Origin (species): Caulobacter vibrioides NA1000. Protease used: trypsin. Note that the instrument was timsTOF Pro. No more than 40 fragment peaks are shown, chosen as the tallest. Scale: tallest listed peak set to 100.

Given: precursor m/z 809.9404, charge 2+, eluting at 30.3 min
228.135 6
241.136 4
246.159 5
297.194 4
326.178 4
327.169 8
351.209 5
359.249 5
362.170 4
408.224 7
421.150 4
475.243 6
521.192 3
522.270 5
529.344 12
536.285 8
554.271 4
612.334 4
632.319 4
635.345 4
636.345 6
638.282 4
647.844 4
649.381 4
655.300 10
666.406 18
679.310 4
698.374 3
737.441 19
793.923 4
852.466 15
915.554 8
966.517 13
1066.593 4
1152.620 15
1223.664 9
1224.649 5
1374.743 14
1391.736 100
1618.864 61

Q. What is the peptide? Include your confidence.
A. LNPAASVNDAHVALAR [99%]

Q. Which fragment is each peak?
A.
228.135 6 b2
241.136 4 none
246.159 5 y2
297.194 4 a3
326.178 4 none
327.169 8 internal PAAS
351.209 5 none
359.249 5 none
362.170 4 none
408.224 7 none
421.150 4 none
475.243 6 y9-NH3++
521.192 3 none
522.270 5 none
529.344 12 y5
536.285 8 b6-H2O
554.271 4 none
612.334 4 y12++
632.319 4 none
635.345 4 b7-H2O
636.345 6 b7-NH3
638.282 4 none
647.844 4 y13++
649.381 4 y6-NH3
655.300 10 none
666.406 18 y6
679.310 4 none
698.374 3 none
737.441 19 y7
793.923 4 none
852.466 15 y8
915.554 8 none
966.517 13 y9
1066.593 4 none
1152.620 15 y11
1223.664 9 y12
1224.649 5 none
1374.743 14 none
1391.736 100 y14
1618.864 61 prec